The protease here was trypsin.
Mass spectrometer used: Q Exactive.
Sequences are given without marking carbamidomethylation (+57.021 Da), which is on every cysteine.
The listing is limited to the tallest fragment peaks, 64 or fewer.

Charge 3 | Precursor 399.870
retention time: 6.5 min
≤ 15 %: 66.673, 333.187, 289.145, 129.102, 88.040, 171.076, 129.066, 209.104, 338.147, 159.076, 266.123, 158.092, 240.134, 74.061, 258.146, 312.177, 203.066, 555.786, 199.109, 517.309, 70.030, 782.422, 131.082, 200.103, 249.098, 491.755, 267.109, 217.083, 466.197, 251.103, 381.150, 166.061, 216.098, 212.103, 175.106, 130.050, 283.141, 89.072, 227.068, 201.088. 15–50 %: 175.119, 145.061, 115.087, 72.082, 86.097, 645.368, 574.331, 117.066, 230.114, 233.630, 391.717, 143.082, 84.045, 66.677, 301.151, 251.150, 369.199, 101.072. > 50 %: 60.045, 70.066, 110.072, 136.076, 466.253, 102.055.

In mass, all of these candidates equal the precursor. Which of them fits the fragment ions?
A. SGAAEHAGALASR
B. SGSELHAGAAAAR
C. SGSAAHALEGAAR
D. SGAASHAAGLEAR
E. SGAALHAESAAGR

Answer: A (SGAAEHAGALASR). Ion matches (b and y): 11 for A, 3 for B, 3 for C, 5 for D and 5 for E.

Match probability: 99%
Peaks accounted for:
* 175.119 = y1+
* 333.187 = y3+
* 517.309 = y5+
* 574.331 = y6+
* 645.368 = y7+
* 782.422 = y8+
* 391.717 = y8++
* 491.755 = y10++
* 555.786 = y12++
* 145.061 = b2+
* 216.098 = b3+
* 158.092 = y1-NH3+
* 60.045 = a1+
* 117.066 = a2+
* 200.103 = internal GAA
* 266.123 = internal HAG
* 338.147 = internal AEH
* 84.045 = Imm-E-H2O
* 86.097 = Imm-L/I
* 102.055 = Imm-E
* 110.072 = Imm-H